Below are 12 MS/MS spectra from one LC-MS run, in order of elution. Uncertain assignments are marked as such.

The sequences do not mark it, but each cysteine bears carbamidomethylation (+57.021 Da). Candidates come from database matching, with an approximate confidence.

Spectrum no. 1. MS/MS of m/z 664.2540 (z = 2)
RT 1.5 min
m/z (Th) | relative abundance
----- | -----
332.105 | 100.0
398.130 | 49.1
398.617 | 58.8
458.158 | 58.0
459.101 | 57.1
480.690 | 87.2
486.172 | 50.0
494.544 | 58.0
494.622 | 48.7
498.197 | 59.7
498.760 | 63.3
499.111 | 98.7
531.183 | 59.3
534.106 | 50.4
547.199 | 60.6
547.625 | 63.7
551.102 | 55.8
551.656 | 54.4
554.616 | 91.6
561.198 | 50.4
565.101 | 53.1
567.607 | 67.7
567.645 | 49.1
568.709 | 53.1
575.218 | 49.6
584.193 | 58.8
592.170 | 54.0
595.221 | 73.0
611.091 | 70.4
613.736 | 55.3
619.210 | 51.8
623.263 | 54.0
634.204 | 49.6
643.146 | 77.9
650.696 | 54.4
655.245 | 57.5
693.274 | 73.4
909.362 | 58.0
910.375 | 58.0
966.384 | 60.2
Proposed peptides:
- DTDSTDAESGDSK, probability 0.60
Observed mass: 1326.493 Da
Matched peaks: 332.105 is b3+ | 655.245 is prec-H2O++ | 909.362 is y9+

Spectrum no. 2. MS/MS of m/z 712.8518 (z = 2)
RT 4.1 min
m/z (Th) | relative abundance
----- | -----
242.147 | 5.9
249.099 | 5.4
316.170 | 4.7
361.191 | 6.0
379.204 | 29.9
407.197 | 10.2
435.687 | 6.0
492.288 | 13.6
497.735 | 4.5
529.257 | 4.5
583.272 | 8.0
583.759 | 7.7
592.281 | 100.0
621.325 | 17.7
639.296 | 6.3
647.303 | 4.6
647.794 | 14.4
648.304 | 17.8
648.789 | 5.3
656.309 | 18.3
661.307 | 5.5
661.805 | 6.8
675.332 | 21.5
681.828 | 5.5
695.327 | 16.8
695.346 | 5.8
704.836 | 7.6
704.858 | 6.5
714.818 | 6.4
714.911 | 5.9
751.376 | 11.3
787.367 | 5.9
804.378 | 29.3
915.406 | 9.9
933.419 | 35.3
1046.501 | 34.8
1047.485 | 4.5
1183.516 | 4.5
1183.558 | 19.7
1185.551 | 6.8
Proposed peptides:
- LQHLEEENKER, probability 0.99
Monoisotopic mass: 1423.7056 Da
Bonds covered: 6 of 10
Observed mass: 1423.689 Da
Matched peaks: 242.147 is b2+ | 361.191 is b3-H2O+ | 379.204 is b3+ | 492.288 is b4+ | 583.272 is y9-H2O++ | 592.281 is y9++ | 621.325 is b5+ | 647.303 is y10-H2O++ | 647.794 is y10-NH3++ | 656.309 is y10++ | 675.332 is y5+ | 804.378 is y6+ | 915.406 is y7-H2O+ | 933.419 is y7+ | 1046.501 is y8+ | 1183.558 is y9+

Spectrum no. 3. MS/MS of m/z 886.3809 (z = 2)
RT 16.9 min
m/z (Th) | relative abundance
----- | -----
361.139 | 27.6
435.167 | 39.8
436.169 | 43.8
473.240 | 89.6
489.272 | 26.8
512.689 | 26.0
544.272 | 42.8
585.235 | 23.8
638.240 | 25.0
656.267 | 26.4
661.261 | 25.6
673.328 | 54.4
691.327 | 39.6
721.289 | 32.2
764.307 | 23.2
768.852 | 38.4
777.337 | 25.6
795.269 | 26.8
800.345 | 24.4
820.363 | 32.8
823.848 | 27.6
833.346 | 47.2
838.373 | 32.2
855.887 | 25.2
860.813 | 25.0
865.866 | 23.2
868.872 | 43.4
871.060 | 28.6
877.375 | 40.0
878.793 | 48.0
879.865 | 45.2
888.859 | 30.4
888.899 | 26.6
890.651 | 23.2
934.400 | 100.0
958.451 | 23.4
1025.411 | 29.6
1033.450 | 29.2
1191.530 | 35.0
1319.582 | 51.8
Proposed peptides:
- M(ox)ASFQGTVTCEAPNSR, probability 0.90
Monoisotopic mass: 1770.7665 Da
Bonds covered: 9 of 15
Observed mass: 1770.747 Da
Matched peaks: 435.167 is b4-H2O+ | 473.240 is y4+ | 544.272 is y5+ | 673.328 is y6+ | 721.289 is b7-H2O+ | 768.852 is y14-NH3++ | 777.337 is y14++ | 820.363 is b8-H2O+ | 833.346 is y7+ | 838.373 is b8+ | 877.375 is prec-H2O++ | 934.400 is y8+ | 1033.450 is y9+ | 1191.530 is y11+ | 1319.582 is y12+

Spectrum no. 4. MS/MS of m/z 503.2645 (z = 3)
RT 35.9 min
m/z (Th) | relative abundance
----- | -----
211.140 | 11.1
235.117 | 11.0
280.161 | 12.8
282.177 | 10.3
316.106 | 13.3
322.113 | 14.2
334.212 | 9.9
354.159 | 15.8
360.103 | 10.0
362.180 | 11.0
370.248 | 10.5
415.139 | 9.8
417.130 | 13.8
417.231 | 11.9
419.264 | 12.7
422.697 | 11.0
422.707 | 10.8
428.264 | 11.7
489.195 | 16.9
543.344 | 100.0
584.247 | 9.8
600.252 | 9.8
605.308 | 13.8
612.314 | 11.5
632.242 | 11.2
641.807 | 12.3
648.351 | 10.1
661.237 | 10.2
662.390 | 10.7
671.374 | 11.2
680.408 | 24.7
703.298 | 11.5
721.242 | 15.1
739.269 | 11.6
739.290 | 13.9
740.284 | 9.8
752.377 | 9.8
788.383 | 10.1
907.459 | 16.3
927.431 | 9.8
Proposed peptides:
- LLDDEEIHPLSVK, probability 0.60
Observed mass: 1506.772 Da
Matched peaks: 360.103 is int(DDE) | 543.344 is y5+ | 662.390 is y6-H2O+ | 680.408 is y6+

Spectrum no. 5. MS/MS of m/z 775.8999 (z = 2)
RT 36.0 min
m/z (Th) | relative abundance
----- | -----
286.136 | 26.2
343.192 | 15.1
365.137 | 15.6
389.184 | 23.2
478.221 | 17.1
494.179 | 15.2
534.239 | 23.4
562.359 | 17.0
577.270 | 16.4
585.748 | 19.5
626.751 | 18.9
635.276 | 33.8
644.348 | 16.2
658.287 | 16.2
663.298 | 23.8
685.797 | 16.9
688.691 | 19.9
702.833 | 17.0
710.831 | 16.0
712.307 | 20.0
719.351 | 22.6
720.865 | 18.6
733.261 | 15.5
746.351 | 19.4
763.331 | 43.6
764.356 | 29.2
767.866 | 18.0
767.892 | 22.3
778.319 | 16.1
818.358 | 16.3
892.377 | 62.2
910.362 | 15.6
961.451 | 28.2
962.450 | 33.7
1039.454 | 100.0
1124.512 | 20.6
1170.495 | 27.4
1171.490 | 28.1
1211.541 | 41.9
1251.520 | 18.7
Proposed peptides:
- ILLSYGANIESENK, probability 0.90
Monoisotopic mass: 1549.7988 Da
Bonds covered: 4 of 13
Observed mass: 1549.785 Da
Matched peaks: 719.351 is y6+ | 961.451 is y9+ | 962.450 is y9+ iso1 | 1124.512 is y10+ | 1211.541 is y11+

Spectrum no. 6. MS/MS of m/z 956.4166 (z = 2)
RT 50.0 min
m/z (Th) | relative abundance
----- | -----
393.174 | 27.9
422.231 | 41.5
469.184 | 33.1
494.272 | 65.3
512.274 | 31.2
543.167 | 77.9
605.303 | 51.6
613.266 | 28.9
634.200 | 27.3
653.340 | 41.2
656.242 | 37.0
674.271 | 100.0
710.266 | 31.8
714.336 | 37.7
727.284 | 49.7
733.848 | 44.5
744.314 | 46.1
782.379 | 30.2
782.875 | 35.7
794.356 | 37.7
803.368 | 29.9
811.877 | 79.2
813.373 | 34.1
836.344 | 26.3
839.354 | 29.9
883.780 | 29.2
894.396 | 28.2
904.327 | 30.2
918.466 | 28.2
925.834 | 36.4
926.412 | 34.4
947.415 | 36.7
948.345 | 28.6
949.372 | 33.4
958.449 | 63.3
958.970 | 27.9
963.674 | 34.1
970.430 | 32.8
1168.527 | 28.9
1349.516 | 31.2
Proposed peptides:
- MCGPNLACEDLSAAFQK, probability 0.60
Observed mass: 1910.819 Da
Matched peaks: 543.167 is b5-NH3+ | 656.242 is b6-NH3+ | 727.284 is b7-NH3+ | 733.848 is y13++ | 744.314 is b7+ | 782.379 is y14++ | 782.875 is y14++ iso1 | 947.415 is prec-H2O++ | 1168.527 is y10+

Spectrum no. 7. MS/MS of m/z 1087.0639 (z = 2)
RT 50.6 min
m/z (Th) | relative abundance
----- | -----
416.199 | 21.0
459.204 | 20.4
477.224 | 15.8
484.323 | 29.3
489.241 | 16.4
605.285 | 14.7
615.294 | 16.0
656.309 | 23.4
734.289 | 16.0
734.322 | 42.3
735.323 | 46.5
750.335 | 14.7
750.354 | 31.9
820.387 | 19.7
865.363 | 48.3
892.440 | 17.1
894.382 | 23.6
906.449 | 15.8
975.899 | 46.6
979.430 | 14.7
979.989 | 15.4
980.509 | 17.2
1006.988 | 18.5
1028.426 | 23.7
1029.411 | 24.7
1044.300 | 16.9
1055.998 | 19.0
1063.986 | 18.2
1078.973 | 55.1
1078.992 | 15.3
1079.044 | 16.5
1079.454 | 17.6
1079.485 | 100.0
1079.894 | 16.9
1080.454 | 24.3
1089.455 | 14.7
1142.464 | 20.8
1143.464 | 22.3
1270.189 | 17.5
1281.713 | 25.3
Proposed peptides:
- TLM(ox)GPAYGSPIEQTQVLPVR, probability 0.60
Observed mass: 2172.113 Da
Matched peaks: 484.323 is y4+ | 750.354 is b7+ | 979.989 is y18++

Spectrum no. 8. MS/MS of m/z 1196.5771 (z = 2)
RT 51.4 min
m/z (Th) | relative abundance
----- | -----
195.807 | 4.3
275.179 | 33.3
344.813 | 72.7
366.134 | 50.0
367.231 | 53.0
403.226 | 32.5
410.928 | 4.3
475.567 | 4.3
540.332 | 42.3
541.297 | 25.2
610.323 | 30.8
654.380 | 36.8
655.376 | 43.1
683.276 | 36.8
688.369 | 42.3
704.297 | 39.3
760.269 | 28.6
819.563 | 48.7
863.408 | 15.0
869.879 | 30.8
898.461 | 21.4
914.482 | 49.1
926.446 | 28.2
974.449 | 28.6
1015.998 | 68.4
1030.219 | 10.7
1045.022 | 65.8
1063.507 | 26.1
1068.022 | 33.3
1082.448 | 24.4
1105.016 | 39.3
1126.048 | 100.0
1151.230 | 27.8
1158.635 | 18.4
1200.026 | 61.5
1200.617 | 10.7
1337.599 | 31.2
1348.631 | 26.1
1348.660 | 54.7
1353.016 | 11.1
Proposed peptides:
- AIILENPYMLNQEETTEQQK, probability 0.90
Monoisotopic mass: 2391.1628 Da
Bonds covered: 6 of 19
Observed mass: 2391.140 Da
Matched peaks: 403.226 is y3+ | 540.332 is b5+ | 654.380 is b6+ | 863.408 is y7+ | 869.879 is y14++ | 914.482 is b8+ | 974.449 is y8-H2O+ | 1158.635 is b10+

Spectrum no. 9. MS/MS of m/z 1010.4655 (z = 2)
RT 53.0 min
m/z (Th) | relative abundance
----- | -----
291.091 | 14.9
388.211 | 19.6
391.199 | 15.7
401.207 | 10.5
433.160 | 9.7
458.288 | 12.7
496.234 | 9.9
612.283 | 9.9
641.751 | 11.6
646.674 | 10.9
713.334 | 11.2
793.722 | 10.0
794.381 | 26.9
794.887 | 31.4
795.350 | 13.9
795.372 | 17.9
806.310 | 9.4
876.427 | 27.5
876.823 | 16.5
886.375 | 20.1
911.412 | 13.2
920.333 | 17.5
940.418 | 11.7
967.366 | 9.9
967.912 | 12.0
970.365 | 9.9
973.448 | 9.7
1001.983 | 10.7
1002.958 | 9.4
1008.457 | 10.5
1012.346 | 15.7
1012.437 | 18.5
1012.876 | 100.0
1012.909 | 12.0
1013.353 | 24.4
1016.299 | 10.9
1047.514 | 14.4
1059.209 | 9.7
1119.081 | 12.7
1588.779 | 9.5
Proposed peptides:
- GDPYPQEVSATVQNVMER, probability 0.60
Observed mass: 2018.916 Da
Matched peaks: 794.381 is y14++ | 794.887 is y14++ iso1 | 973.448 is y17-NH3++ | 1047.514 is y9+

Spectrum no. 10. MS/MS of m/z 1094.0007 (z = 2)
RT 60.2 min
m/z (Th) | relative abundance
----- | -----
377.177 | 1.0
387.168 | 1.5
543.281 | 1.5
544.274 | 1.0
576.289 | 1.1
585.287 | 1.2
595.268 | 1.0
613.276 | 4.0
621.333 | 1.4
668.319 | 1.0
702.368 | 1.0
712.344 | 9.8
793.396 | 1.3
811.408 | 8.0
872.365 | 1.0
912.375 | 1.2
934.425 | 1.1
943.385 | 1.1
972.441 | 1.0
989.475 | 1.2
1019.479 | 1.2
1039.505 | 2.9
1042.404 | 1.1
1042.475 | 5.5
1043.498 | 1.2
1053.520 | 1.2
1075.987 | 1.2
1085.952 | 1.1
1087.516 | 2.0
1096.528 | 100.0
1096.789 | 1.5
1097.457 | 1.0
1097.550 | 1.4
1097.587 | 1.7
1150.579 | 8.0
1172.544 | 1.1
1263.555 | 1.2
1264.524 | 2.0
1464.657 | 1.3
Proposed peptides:
- ATFAGLYSLDMGEEGDQAIAK, probability 0.90
Monoisotopic mass: 2186.0201 Da
Bonds covered: 5 of 20
Observed mass: 2185.987 Da
Matched peaks: 702.368 is y7+ | 793.396 is b8-H2O+ | 811.408 is b8+ | 934.425 is y18++ | 1039.505 is b10+ | 1263.555 is y12+

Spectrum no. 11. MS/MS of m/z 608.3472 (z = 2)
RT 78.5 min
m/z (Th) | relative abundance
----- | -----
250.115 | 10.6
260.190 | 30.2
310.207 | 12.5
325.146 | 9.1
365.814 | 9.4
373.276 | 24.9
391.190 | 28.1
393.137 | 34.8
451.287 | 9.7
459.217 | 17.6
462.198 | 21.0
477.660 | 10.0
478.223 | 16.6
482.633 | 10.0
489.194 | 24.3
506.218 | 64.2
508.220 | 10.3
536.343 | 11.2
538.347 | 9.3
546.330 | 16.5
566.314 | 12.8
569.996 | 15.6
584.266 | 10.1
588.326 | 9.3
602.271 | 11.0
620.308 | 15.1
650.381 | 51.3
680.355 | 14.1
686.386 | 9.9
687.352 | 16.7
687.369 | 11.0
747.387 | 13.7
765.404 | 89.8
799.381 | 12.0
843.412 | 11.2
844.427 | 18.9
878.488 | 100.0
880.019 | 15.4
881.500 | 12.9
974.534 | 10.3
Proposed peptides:
- (pyro)-QLILDNYILK, probability 0.99
Monoisotopic mass: 1214.6911 Da
Bonds covered: 6 of 9
Observed mass: 1214.680 Da
Matched peaks: 260.190 is y2+ | 310.207 is a3+ | 373.276 is y3+ | 393.137 is int(DNY) | 451.287 is b4+ | 506.218 is int(LDNY) | 536.343 is y4+ | 566.314 is b5+ | 650.381 is y5+ | 680.355 is b6+ | 747.387 is y6-H2O+ | 765.404 is y6+ | 843.412 is b7+ | 878.488 is y7+ | 974.534 is y8-NH3+

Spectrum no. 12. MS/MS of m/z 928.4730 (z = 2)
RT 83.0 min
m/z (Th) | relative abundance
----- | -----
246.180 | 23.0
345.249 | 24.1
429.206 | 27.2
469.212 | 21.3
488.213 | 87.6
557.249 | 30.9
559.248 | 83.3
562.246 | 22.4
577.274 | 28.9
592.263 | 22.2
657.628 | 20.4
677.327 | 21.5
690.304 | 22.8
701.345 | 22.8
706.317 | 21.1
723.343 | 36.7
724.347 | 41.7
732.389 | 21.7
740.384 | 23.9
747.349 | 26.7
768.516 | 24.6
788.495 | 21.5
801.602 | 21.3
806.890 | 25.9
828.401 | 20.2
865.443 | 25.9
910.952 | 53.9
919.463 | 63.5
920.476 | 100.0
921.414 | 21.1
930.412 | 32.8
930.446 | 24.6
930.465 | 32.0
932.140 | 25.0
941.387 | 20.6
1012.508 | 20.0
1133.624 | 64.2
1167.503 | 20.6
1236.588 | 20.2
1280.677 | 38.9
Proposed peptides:
- QTFQAFSEMLQSLVVK, probability 0.90
Monoisotopic mass: 1854.9550 Da
Bonds covered: 5 of 15
Observed mass: 1854.931 Da
Matched peaks: 246.180 is y2+ | 345.249 is y3+ | 488.213 is b4-NH3+ | 559.248 is b5-NH3+ | 706.317 is b6-NH3+ | 723.343 is b6+ | 740.384 is y13++ | 919.463 is prec-H2O++ | 921.414 is b8-H2O+ | 1133.624 is y10+ | 1280.677 is y11+

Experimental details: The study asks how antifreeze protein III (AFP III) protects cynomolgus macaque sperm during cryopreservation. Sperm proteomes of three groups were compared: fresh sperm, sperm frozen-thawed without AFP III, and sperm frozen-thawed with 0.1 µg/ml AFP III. Sample details: organism: Macaca fascicularis; material: sperm. The peptides result from digestion with trypsin. Instrument of acquisition: timsTOF Pro.